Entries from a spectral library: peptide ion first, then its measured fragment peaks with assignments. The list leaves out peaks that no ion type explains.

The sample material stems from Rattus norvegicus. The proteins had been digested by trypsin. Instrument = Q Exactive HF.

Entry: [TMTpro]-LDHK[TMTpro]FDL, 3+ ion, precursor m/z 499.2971
(110.071,0.89) imm H
(120.081,0.14) imm F
(225.098,0.03) int(DH-28)
(235.108,0.03) int(FD-28)
(247.129,0.03) y2
(253.093,0.02) int(DH)
(263.103,0.05) int(FD)
(305.214,0.42) cleaved tag
(418.298,0.06) b1
(533.325,1.00) b2
(642.389,0.18) a3
(652.373,0.06) b3-18
(670.384,0.31) b3
(685.397,0.02) int(DHK[TMTpro])
(695.405,0.06) int(K[TMTpro]FD)
(826.499,0.06) y4
(832.463,0.05) int(DHK[TMTpro]F)
(1060.572,0.02) y6-18
(1074.692,0.18) a4
(1078.584,0.02) y6
(1102.687,0.25) b4
(1364.781,0.15) b6
(1495.878,0.02) precursor
Match probability: 98%

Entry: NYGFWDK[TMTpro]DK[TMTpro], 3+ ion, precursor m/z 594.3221
(120.081,0.39) imm F
(136.076,0.76) imm Y
(159.092,0.34) imm W
(177.102,0.07) int(GF-28)
(205.097,0.07) int(GF)
(221.092,0.03) int(YG)
(250.119,1.00) a2
(261.087,0.29) b2-17
(278.114,0.79) b2
(302.114,0.04) int(WD)
(305.214,0.19) cleaved tag
(318.109,0.15) b3-17
(335.135,0.46) b3
(451.320,0.39) y1
(566.347,0.37) y2
(663.363,0.09) int(DK[TMTpro]D)
(849.442,0.10) int(WDK[TMTpro]D)
(998.649,0.50) y3
(1113.676,0.81) y4
(1282.731,0.05) y5-17
(1299.756,0.74) y5
(1446.824,0.18) y6
(1503.846,0.49) y7
Match probability: 99%